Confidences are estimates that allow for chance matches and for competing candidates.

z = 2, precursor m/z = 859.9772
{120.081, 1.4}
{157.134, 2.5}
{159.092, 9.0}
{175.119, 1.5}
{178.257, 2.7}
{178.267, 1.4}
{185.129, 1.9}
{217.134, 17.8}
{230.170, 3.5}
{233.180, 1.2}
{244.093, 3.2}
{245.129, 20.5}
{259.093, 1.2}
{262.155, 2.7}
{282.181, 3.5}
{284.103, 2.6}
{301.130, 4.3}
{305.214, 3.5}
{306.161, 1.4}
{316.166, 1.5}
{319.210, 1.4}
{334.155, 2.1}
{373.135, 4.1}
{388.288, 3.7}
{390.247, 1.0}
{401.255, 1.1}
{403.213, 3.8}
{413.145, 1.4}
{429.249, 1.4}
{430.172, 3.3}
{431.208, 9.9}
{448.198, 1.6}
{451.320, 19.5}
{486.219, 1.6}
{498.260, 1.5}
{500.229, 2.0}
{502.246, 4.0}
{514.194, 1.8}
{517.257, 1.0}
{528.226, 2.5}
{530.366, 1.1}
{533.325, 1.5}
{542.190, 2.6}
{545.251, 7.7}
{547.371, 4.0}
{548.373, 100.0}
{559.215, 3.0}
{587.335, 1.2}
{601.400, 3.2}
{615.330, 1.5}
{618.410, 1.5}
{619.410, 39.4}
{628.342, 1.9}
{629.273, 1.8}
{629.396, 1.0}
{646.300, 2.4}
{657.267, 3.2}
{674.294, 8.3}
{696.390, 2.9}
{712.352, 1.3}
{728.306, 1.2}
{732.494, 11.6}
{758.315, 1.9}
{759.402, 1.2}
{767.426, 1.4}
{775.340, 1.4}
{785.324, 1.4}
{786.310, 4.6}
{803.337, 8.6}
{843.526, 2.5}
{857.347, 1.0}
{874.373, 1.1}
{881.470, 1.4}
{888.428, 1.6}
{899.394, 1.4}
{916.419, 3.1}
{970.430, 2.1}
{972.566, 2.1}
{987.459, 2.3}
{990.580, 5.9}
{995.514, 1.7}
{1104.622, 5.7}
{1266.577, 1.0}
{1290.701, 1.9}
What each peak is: Imm-F at 120.081, a2 at 157.134, Imm-W at 159.092, b2 at 185.129, int(PF-28) at 217.134, int(NE) at 244.093, int(PF) at 245.129, int(EE) at 259.093, b3 at 282.181, int(WN) at 301.130, intact tag at 305.214, int(FW-28) at 306.161, int(FW) at 334.155, int(NEE) at 373.135, a4 at 401.255, b4 at 429.249, int(WNE) at 430.172, int(PFW) at 431.208, int(FWN) at 448.198, y1 at 451.320, int(NEEI) at 486.219, y2-18 at 530.366, int(PFWN) at 545.251, y2 at 548.373, int(WNEE) at 559.215, a5 at 587.335, y3-18 at 601.400, b5 at 615.330, y3 at 619.410, int(PFWNE) at 674.294, b6-17 at 712.352, y4 at 732.494, y10-17(2+) at 759.402, int(PFWNEE) at 803.337, y5-18 at 843.526, b8-17 at 970.430, y6-18 at 972.566, b8 at 987.459, y6 at 990.580, y7 at 1104.622, y8 at 1290.701
Best match: ALPFWNEEIAPK[TMTpro]
Confidence in the match: 99%
Chemical formula: C76[13C]7H124N16[15N]2O21
Monoisotopic mass: 1717.9364 Da
Precursor error: +2.0 ppm
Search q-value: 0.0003
Taxon: Mus musculus
Precursor neutral mass: 1717.940 Da
Residues whose order the peaks leave open: A1-L2

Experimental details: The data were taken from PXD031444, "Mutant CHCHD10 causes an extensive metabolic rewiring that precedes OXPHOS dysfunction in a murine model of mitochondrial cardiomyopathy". Species: Mus musculus. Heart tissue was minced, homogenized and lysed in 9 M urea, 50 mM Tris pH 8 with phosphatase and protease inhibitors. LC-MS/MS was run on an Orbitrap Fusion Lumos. Conditions of this sample: material: heart. Protease: trypsin. Instrument = Orbitrap Fusion Lumos; fragmentation = HCD.